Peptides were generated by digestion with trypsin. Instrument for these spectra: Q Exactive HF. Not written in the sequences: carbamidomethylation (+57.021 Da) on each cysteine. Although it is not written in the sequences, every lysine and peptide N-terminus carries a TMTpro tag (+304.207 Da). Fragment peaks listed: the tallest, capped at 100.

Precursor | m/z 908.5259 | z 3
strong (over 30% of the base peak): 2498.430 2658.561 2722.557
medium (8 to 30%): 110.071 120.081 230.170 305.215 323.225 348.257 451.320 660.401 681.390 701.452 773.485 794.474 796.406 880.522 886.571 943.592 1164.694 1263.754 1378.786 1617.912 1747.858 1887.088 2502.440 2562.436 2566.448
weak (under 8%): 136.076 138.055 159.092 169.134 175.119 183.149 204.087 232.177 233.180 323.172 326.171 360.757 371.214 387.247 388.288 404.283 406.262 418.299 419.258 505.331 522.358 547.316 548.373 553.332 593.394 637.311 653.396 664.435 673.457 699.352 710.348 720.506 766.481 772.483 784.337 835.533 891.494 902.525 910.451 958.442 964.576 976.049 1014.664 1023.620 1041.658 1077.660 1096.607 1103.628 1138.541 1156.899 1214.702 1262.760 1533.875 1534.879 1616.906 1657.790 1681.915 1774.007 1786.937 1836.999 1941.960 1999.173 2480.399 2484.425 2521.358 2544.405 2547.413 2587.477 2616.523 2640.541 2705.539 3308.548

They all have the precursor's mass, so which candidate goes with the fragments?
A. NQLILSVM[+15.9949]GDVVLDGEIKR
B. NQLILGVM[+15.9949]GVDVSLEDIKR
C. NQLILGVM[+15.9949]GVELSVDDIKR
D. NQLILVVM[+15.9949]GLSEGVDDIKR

NQLILGVM[+15.9949]GVDVSLEDIKR, listed as B. Looking at matched b and y ions, we get 9 for A, 18 for B, 15 for C and 12 for D.

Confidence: near certain, 99%
Fragment annotation: 175.119 -> y1, 720.506 -> y3, 360.757 -> y3^2, 835.533 -> y4, 964.576 -> y5, 1077.660 -> y6, 1164.694 -> y7, 1263.754 -> y8, 1378.786 -> y9, 1534.879 -> y11, 1681.915 -> y12, 976.049 -> y15^2, 419.258 -> b1, 547.316 -> b2, 660.401 -> b3, 773.485 -> b4, 886.571 -> b5, 943.592 -> b6, 681.390 -> y9-NH3^2, 1617.912 -> y12-CH4SO, 1774.007 -> y14-CH4SO, 1887.088 -> y15-CH4SO, 902.525 -> p-H2O^3, 305.215 -> tag ion